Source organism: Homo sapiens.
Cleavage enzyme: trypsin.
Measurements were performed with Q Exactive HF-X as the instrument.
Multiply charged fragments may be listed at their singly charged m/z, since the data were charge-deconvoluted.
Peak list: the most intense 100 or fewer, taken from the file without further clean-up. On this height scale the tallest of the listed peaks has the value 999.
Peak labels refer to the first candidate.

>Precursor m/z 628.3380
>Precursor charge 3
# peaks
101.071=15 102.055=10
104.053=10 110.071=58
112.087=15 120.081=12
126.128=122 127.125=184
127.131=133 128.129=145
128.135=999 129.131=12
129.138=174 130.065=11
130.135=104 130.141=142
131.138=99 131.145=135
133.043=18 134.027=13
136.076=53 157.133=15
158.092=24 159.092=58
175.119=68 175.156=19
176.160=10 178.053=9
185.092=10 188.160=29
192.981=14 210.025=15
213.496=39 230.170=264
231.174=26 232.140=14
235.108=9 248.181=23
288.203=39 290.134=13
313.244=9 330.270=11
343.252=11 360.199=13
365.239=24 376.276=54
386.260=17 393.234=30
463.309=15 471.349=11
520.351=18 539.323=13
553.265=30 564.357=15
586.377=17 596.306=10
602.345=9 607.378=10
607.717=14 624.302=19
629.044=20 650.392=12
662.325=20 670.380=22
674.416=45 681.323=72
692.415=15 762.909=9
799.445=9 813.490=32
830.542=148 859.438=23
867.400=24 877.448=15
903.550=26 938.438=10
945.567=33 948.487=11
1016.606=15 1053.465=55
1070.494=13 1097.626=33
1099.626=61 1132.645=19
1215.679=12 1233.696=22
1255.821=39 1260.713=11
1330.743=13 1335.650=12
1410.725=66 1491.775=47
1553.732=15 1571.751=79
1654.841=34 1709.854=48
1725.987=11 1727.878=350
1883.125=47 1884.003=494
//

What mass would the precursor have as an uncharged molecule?
Multiplying (m/z − 1.00728) by 3 gives a neutral mass of 1881.992 Da.

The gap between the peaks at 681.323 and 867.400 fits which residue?
Observed 186.077, residue mass 186.079, matched to tryptophan (W).

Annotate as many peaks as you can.
ion	m/z
y1	175.119
y2	232.140
y3	360.199
y5	830.542
y6	945.567
y7	1016.606
y10	1330.743
b1	393.234
b2	553.265
b3	624.302
b4	681.323
b5	867.400
b6	938.438
b7	1053.465
b8	1410.725
y1-NH3	158.092
a1	365.239
a3	596.306
int(DK(tmt)I)	586.377
Imm-Q	101.071
Imm-R-NH3	112.087
Imm-C(cam)	133.043
Imm-Y	136.076
Imm-W	159.092
intact tag	230.170
tag reporter	126.128
tag reporter	127.125
tag reporter	127.131
tag reporter	128.129
tag reporter	128.135
tag reporter	129.131
tag reporter	129.138
tag reporter	130.135
tag reporter	130.141
tag reporter	131.138
tag reporter	131.145
intact tag 13C	231.174

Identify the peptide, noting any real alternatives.
(tmt)-YC(cam)AGWADK(tmt)IQGR
Confidence: 99%

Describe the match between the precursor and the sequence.
The error is -0.2 ppm relative to the theoretical m/z of 628.3381.